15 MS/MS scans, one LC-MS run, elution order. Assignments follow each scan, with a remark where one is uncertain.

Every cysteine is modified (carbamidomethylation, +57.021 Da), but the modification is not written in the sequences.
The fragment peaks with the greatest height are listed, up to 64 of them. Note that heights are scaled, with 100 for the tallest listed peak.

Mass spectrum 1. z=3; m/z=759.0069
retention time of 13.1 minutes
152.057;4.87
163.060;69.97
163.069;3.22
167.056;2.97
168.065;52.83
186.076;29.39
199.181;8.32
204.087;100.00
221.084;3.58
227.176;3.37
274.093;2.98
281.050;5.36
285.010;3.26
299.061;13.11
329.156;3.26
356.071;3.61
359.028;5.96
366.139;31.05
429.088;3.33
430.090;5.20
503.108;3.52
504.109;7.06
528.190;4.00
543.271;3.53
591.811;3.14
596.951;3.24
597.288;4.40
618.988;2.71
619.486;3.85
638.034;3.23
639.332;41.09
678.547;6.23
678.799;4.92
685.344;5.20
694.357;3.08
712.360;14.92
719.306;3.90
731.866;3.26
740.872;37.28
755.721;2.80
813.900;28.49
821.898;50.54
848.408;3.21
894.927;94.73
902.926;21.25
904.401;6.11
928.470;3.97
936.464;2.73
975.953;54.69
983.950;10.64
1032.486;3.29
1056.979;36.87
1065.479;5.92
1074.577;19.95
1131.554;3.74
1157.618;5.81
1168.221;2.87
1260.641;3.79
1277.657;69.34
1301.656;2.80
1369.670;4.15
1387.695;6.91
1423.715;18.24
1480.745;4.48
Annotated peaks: 168.07 = oxonium HexNAc-2H2O, 186.08 = oxonium HexNAc-H2O, 199.18 = a2+, 204.09 = oxonium HexNAc, 227.18 = b2+, 366.14 = oxonium HexHexNAc, 528.19 = oxonium Hex2HexNAc, 639.33 = Y1++, 712.36 = Y1+Fuc++, 740.87 = Y2++, 813.90 = Y2+Fuc++, 821.90 = Y3++, 848.41 = y7+, 902.93 = Y4++, 928.47 = b8+, 983.95 = Y5++, 1074.58 = Y0+, 1277.66 = Y1+, 1423.72 = Y1+Fuc+, 1480.75 = Y2+
Putative peptide: LIDNN[Glycan:HexNAc2Hex4Fuc1]KTEK [0.90]
Chemical formula: C91H155N15O51 | Monoisotopic mass: 2273.9996 Da | Error: -0.3 ppm | Explained intensity: 56%

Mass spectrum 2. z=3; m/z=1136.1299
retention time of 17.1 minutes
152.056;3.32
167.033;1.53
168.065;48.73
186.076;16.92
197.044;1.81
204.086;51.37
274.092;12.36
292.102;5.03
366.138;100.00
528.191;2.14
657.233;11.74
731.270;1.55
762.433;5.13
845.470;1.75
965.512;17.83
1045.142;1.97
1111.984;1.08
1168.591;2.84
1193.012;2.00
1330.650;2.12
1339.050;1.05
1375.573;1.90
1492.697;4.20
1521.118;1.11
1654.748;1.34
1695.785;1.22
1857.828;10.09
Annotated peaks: none
Putative peptide: unknown

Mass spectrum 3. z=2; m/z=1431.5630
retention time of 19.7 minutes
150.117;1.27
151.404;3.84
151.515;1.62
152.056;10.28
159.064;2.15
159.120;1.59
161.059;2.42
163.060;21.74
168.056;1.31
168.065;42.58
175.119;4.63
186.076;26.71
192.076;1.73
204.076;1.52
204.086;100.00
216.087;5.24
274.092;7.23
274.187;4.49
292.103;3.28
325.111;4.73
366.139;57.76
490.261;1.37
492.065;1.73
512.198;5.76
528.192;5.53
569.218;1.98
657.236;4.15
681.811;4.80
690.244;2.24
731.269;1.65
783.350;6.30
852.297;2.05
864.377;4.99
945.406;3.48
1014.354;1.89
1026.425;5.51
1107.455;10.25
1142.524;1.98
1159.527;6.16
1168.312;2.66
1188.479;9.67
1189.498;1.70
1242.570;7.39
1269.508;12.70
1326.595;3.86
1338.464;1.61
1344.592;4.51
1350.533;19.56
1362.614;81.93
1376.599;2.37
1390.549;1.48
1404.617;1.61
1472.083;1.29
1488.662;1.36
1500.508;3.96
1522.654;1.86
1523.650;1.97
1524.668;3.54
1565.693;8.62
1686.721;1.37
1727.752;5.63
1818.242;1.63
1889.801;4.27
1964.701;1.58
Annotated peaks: 168.07 = oxonium HexNAc-2H2O, 175.12 = y1+, 186.08 = oxonium HexNAc-H2O, 204.09 = oxonium HexNAc, 274.19 = y2+, 366.14 = oxonium HexHexNAc, 490.26 = y4+, 528.19 = oxonium Hex2HexNAc, 681.81 = Y1++, 783.35 = Y2++, 864.38 = Y3++, 945.41 = Y4++, 1026.43 = Y5++, 1159.53 = Y0+, 1362.61 = Y1+, 1565.69 = Y2+, 1727.75 = Y3+, 1889.80 = Y4+
Putative peptide: YGYANTSEVR plus an N-glycan near 1703 Da; its composition is open [0.90]

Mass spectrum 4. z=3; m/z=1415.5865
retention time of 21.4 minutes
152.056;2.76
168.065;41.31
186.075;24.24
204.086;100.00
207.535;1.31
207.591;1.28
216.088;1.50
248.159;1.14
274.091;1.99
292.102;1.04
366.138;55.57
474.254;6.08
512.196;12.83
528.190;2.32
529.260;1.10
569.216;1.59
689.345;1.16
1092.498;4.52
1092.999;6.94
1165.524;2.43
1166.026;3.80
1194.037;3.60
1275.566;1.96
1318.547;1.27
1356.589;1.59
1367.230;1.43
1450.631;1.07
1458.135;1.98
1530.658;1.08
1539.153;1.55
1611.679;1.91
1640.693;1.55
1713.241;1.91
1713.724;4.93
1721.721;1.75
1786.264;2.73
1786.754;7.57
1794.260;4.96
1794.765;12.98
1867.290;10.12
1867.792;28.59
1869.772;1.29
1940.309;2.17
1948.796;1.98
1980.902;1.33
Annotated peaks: 168.07 = oxonium HexNAc-2H2O, 186.08 = oxonium HexNAc-H2O, 204.09 = oxonium HexNAc, 248.16 = y2+, 274.09 = oxonium NeuAc-H2O, 292.10 = oxonium NeuAc, 366.14 = oxonium HexHexNAc, 474.25 = y4+, 512.20 = oxonium HexHexNAcFuc, 528.19 = oxonium Hex2HexNAc, 529.26 = b5+, 689.35 = y6+, 1092.50 = Y1++, 1093.00 = Y1++ isotope, 1165.52 = Y1+Fuc++, 1166.03 = Y1+Fuc++ isotope, 1194.04 = Y2++, 1275.57 = b12-NH3+, 1980.90 = Y0+
Putative peptide: GKDLDTDFTNN[Glycan:HexNAc5Hex5Fuc1NeuAc1]ASQPETK as its M+1 isotope [0.90]
Chemical formula: C169H271N29O96 | Monoisotopic mass: 4242.7215 Da | Explained intensity: 73%

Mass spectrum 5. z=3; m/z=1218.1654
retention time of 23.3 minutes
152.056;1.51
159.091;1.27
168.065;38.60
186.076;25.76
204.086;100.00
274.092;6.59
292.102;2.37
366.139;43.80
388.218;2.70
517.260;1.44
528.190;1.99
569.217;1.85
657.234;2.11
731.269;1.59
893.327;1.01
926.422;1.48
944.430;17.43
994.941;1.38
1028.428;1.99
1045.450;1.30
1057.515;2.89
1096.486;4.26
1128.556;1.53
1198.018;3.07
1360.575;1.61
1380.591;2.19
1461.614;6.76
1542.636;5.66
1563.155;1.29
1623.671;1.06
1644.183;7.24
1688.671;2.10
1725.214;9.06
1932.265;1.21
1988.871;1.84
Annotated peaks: 159.09 = immonium W, 168.07 = oxonium HexNAc-2H2O, 186.08 = oxonium HexNAc-H2O, 204.09 = oxonium HexNAc, 366.14 = oxonium HexHexNAc, 388.22 = y4+, 517.26 = y5+, 528.19 = oxonium Hex2HexNAc, 926.42 = y9-H2O+, 944.43 = y9+, 994.94 = Y0++, 1028.43 = b9-NH3+, 1045.45 = b9+, 1057.52 = y10+, 1096.49 = Y1++, 1128.56 = y11+, 1198.02 = Y2++, 1988.87 = Y0+
Putative peptide: WNNTGCQALPSQDEGPSK carrying about 1664 Da of N-glycan of unsettled composition [0.90]

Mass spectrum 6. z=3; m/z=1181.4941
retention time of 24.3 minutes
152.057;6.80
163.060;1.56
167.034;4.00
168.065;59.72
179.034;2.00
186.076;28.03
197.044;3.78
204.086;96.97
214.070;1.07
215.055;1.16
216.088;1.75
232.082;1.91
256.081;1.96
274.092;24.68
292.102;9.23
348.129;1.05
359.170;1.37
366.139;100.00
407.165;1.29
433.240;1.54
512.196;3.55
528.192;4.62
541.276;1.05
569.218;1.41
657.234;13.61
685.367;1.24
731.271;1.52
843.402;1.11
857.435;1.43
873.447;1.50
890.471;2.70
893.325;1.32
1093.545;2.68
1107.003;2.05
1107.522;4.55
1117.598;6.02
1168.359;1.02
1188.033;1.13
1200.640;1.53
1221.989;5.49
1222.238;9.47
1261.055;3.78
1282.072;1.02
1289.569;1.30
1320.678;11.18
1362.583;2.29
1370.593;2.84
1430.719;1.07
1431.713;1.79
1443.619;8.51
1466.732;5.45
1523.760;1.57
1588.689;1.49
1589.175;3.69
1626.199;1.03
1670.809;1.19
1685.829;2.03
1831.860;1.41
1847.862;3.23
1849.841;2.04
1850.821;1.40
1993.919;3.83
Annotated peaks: 168.07 = oxonium HexNAc-2H2O, 186.08 = oxonium HexNAc-H2O, 204.09 = oxonium HexNAc, 274.09 = oxonium NeuAc-H2O, 292.10 = oxonium NeuAc, 359.17 = PFN internal, 366.14 = oxonium HexHexNAc, 433.24 = y4+, 512.20 = oxonium HexHexNAcFuc, 528.19 = oxonium Hex2HexNAc, 657.23 = oxonium HexHexNAcNeuAc, 685.37 = b6+, 843.40 = Y3++, 873.45 = y8-NH3+, 890.47 = y8+, 1117.60 = Y0+, 1320.68 = Y1+, 1466.73 = Y1+Fuc+, 1523.76 = Y2+, 1685.83 = Y3+, 1847.86 = Y4+
Putative peptide: VQPFN[Glycan:HexNAc5Hex6Fuc1NeuAc1]VTQGK [0.90]
Chemical formula: C143H232N20O82 | Monoisotopic mass: 3541.4599 Da | Error: +0.2 ppm | Explained intensity: 79%

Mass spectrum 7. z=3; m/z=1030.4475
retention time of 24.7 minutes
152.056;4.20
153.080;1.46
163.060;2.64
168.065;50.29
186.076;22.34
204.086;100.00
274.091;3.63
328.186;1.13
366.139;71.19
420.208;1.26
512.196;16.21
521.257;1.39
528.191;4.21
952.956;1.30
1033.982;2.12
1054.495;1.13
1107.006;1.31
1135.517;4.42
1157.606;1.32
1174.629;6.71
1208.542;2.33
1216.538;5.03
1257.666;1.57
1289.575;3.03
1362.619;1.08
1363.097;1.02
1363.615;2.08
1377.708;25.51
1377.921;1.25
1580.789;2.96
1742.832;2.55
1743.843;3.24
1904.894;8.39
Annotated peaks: 168.07 = oxonium HexNAc-2H2O, 186.08 = oxonium HexNAc-H2O, 204.09 = oxonium HexNAc, 328.19 = b3+, 366.14 = oxonium HexHexNAc, 420.21 = y4+, 512.20 = oxonium HexHexNAcFuc, 521.26 = y5+, 528.19 = oxonium Hex2HexNAc, 952.96 = Y4++, 1033.98 = Y5++, 1174.63 = Y0+, 1377.71 = Y1+, 1580.79 = Y2+, 1742.83 = Y3+, 1743.84 = Y3+ isotope, 1904.89 = Y4+
Putative peptide: IVDVNLTSEGK plus an N-glycan near 1915 Da; its composition is open [0.90]

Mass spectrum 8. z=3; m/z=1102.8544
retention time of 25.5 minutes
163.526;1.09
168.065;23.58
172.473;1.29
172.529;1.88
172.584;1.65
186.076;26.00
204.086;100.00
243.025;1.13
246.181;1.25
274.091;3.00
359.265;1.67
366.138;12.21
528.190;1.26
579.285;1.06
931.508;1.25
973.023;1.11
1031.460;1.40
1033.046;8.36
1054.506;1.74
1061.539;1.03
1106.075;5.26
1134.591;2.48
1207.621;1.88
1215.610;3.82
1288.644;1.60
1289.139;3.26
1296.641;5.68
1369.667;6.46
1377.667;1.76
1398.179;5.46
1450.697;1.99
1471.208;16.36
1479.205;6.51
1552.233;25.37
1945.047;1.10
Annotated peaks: 168.07 = oxonium HexNAc-2H2O, 186.08 = oxonium HexNAc-H2O, 204.09 = oxonium HexNAc, 246.18 = y2+, 359.27 = y3+, 366.14 = oxonium HexHexNAc, 528.19 = oxonium Hex2HexNAc, 579.29 = b5+, 931.51 = Y0++, 1033.05 = Y1++, 1061.54 = b10+, 1106.08 = Y1+Fuc++, 1134.59 = Y2++, 1207.62 = Y2+Fuc++, 1215.61 = Y3++, 1296.64 = Y4++, 1377.67 = Y5++
Putative peptide: YTGTRPSNLAN[Glycan:HexNAc4Hex3Fuc1]NTILVK [0.90]
Chemical formula: C137H228N28O65 | Monoisotopic mass: 3305.5396 Da | Error: +0.5 ppm | Explained intensity: 71%

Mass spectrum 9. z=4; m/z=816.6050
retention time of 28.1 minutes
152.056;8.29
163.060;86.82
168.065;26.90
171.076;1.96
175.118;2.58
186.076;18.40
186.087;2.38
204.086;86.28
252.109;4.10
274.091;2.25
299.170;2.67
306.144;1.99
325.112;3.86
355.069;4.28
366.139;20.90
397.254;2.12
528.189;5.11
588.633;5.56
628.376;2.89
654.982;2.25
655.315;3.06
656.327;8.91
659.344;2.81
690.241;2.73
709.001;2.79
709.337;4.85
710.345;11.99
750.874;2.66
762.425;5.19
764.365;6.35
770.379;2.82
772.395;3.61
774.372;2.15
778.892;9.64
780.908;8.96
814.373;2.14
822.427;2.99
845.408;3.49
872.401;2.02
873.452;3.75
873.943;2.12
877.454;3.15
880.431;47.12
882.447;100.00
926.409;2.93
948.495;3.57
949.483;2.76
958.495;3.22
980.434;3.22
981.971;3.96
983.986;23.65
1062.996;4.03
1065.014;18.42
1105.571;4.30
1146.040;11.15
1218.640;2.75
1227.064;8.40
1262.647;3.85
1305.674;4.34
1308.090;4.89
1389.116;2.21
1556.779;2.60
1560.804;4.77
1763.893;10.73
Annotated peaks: 168.07 = oxonium HexNAc-2H2O, 186.08 = oxonium HexNAc-H2O, 186.09 = b2+, 204.09 = oxonium HexNAc, 299.17 = b3+, 366.14 = oxonium HexHexNAc, 397.25 = y3+, 528.19 = oxonium Hex2HexNAc, 588.63 = Y1+++, 656.33 = Y2+++, 710.35 = Y3+++, 762.43 = y6+, 764.37 = Y4+++, 780.91 = Y0++, 877.45 = y7+, 882.45 = Y1++, 948.50 = y8+, 983.99 = Y2++, 1065.01 = Y3++, 1146.04 = Y4++, 1227.06 = Y5++, 1262.65 = y11+, 1560.80 = Y0+, 1763.89 = Y1+
Putative peptide: AN[Glycan:HexNAc2Hex8]LSQVADHLDHIK [0.90]
Chemical formula: C131H215N23O72 | Monoisotopic mass: 3262.3869 Da | Error: +1.2 ppm | Explained intensity: 60%

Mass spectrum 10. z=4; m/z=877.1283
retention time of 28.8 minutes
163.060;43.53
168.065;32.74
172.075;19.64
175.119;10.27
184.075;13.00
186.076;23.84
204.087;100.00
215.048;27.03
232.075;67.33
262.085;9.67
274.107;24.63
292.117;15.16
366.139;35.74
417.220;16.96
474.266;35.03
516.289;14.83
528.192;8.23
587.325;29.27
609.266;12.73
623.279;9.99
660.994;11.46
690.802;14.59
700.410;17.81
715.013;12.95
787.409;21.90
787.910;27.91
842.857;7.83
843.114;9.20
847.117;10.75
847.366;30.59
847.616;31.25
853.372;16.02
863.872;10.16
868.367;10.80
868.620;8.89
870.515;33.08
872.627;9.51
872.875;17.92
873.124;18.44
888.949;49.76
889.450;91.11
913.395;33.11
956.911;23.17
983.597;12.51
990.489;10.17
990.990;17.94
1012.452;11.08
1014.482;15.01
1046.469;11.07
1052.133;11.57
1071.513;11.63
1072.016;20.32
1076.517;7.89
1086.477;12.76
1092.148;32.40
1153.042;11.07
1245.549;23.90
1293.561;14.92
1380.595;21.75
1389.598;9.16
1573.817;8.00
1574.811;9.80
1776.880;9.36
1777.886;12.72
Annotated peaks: 168.07 = oxonium HexNAc-2H2O, 175.12 = y1+, 186.08 = oxonium HexNAc-H2O, 204.09 = oxonium HexNAc, 262.09 = b2+, 366.14 = oxonium HexHexNAc, 417.22 = y3+, 516.29 = y4+, 528.19 = oxonium Hex2HexNAc, 587.33 = y5+, 700.41 = y6+, 787.41 = Y0++, 787.91 = Y0++ isotope, 870.52 = y8+, 888.95 = Y1++, 889.45 = Y1++ isotope, 983.60 = y9+, 990.49 = Y2++, 990.99 = Y2++ isotope, 1071.51 = Y3++, 1072.02 = Y3++ isotope, 1573.82 = Y0+, 1574.81 = Y0+ isotope, 1776.88 = Y1+, 1777.89 = Y1+ isotope
Putative peptide: NM[Oxidation]SNQLGLLAVNQR, glycosylated (about 1931 Da of glycan, composition uncertain), taking the precursor as the M+1 isotope peak [0.90]

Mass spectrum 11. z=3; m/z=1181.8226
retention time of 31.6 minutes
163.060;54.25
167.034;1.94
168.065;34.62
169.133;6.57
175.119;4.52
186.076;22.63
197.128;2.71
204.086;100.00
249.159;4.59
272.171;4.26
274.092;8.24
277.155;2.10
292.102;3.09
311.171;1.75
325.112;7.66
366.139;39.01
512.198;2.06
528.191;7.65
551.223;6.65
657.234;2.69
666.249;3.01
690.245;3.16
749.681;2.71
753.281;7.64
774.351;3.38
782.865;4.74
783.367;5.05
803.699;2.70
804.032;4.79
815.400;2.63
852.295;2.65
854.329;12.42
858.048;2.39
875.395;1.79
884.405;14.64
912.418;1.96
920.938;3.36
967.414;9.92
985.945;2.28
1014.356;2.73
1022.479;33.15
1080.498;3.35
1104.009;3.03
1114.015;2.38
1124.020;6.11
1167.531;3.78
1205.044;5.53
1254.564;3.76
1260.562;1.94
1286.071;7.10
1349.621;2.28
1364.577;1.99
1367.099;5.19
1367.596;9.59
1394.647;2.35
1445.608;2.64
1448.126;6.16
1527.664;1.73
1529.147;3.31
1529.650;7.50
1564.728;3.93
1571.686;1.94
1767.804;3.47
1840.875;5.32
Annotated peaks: 168.07 = oxonium HexNAc-2H2O, 169.13 = PV-CO internal, 175.12 = y1+, 186.08 = oxonium HexNAc-H2O, 197.13 = PV internal, 204.09 = oxonium HexNAc, 249.16 = a2+, 277.16 = b2+, 311.17 = PVN internal, 325.11 = y5-NH3++, 366.14 = oxonium HexHexNAc, 528.19 = oxonium Hex2HexNAc, 551.22 = y4+, 666.25 = y5+, 749.68 = Y2+++, 753.28 = y6+, 774.35 = y14-NH3++, 782.87 = y14++, 783.37 = y14++ isotope, 803.70 = Y3+++, 804.03 = Y3+++ isotope, 854.33 = y7+, 920.94 = Y0++, 967.41 = y8+, 1022.48 = Y1++, 1080.50 = y9+, 1124.02 = Y2++, 1167.53 = y10+, 1205.04 = Y3++, 1254.56 = y11+, 1286.07 = Y4++, 1367.10 = Y5++, 1367.60 = Y5++ isotope, 1564.73 = y14+, 1840.88 = Y0+
Putative peptide: YLPVNSSLLTSDCSER, glycosylated (about 1703 Da of glycan, composition uncertain) [0.90]

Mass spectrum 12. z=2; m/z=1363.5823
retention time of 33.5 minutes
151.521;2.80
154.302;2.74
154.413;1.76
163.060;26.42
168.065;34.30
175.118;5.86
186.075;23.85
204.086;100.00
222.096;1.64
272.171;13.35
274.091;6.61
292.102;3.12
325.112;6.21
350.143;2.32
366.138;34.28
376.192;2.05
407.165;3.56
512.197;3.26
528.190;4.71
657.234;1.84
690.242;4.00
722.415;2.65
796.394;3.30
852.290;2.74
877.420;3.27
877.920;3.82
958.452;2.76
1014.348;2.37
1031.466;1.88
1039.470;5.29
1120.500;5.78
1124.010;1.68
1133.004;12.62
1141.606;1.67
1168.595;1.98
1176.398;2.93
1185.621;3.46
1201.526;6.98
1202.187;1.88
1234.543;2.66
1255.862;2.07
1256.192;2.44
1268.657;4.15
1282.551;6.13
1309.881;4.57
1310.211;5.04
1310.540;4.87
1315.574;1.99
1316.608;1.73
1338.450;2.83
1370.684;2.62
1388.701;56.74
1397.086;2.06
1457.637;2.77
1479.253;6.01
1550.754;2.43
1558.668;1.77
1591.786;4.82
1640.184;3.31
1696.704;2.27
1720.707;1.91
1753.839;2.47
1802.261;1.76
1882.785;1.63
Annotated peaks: 168.07 = oxonium HexNAc-2H2O, 175.12 = y1+, 186.08 = oxonium HexNAc-H2O, 204.09 = oxonium HexNAc, 366.14 = oxonium HexHexNAc, 528.19 = oxonium Hex2HexNAc, 722.42 = y6+, 796.39 = Y2++, 877.42 = Y3++, 877.92 = Y3++ isotope, 958.45 = Y4++, 1039.47 = Y5++, 1185.62 = Y0+, 1388.70 = Y1+, 1591.79 = Y2+, 1753.84 = Y3+
Putative peptide: SYNVTSVLFR carrying about 1541 Da of N-glycan of unsettled composition [0.90]

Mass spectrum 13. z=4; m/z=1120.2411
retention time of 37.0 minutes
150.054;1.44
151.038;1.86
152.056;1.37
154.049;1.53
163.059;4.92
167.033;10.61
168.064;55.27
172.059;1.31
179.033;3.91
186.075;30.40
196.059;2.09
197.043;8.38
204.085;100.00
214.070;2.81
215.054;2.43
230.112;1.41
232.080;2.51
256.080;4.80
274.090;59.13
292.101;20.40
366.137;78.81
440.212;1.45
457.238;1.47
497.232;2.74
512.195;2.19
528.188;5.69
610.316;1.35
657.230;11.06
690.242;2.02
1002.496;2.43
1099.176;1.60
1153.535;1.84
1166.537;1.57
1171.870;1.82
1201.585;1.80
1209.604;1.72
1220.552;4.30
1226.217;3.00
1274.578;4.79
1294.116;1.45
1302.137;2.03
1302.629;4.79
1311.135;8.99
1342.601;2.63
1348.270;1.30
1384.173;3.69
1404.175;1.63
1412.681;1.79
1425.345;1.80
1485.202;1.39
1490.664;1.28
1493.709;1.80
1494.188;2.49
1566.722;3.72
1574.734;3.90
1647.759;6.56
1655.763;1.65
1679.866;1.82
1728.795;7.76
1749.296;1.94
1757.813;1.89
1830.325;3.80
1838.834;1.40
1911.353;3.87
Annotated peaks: none
Putative peptide: no peptide assigned

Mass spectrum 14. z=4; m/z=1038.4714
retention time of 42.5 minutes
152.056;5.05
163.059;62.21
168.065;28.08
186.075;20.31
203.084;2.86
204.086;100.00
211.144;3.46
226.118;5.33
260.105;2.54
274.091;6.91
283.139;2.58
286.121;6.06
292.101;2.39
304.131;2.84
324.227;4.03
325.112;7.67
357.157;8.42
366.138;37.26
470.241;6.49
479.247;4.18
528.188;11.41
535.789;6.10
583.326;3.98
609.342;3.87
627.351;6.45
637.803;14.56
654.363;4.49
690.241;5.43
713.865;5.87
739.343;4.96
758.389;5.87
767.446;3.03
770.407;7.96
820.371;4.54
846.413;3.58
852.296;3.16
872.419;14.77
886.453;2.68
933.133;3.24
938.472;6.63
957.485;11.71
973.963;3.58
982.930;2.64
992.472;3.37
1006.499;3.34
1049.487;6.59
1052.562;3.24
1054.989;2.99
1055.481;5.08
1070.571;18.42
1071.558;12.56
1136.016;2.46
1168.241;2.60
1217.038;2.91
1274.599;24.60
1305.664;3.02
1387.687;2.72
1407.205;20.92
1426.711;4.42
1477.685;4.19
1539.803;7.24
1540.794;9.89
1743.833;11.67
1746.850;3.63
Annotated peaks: 168.07 = oxonium HexNAc-2H2O, 186.08 = oxonium HexNAc-H2O, 203.08 = b2+, 204.09 = oxonium HexNAc, 211.14 = PL internal, 226.12 = PQ internal, 260.11 = MQ internal, 283.14 = PQG internal, 286.12 = b3-H2O+, 304.13 = b3+, 324.23 = PLL internal, 357.16 = PMQ internal, 366.14 = oxonium HexHexNAc, 470.24 = PMGAL internal, 528.19 = oxonium Hex2HexNAc, 583.33 = PLLMQ internal, 609.34 = b6-H2O+, 627.35 = b6+, 654.36 = PLLMQA internal, 758.39 = b7+, 846.41 = y8+, 886.45 = b8+, 938.47 = Y1+++, 957.49 = b9+, 1052.56 = b10-H2O+, 1070.57 = b10+, 1305.66 = Y0++, 1407.21 = Y1++, 1426.71 = b14+, 1539.80 = b15+, 1540.79 = b15+ isotope
Putative peptide: MATPLLMQALPMGALPQGPMQNATK with an N-glycan of about 1541 Da, composition not settled [0.90]

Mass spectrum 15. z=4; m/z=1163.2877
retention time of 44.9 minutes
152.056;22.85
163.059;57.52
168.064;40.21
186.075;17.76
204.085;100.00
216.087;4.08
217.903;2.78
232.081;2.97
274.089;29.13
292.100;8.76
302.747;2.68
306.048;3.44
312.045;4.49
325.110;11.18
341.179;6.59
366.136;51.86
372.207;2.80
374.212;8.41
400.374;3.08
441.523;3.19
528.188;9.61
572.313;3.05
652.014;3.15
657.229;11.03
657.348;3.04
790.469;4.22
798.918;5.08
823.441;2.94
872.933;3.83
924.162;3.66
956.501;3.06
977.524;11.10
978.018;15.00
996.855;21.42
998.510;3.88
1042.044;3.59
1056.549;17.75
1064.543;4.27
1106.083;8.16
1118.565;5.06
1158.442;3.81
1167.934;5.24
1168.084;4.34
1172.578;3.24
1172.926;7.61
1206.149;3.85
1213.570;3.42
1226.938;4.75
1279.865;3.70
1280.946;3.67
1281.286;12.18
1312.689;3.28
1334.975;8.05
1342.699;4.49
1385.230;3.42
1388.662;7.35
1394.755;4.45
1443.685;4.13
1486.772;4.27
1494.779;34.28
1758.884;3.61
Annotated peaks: 168.06 = oxonium HexNAc-2H2O, 186.08 = oxonium HexNAc-H2O, 204.09 = oxonium HexNAc, 366.14 = oxonium HexHexNAc, 374.21 = y3+, 528.19 = oxonium Hex2HexNAc, 652.01 = y18+++, 657.35 = b6-NH3+, 977.52 = y18++, 978.02 = y18++ isotope, 996.86 = Y1+++, 998.51 = y9+, 1056.55 = y20++, 1064.54 = Y2+++, 1106.08 = y21++, 1118.57 = Y3+++, 1172.58 = Y4+++, 1206.15 = y23++, 1494.78 = Y1++
Putative peptide: LNFSLVGTPLSAFGNLRPVLAEDAQR, glycosylated (about 1865 Da of glycan, composition uncertain) [0.90]

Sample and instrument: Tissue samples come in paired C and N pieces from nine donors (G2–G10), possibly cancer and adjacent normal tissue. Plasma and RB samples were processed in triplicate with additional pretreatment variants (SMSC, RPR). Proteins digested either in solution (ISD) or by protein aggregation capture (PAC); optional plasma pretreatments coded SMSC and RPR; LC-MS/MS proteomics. Enzyme used for proteolysis: trypsin. The data were collected using HCD fragmentation.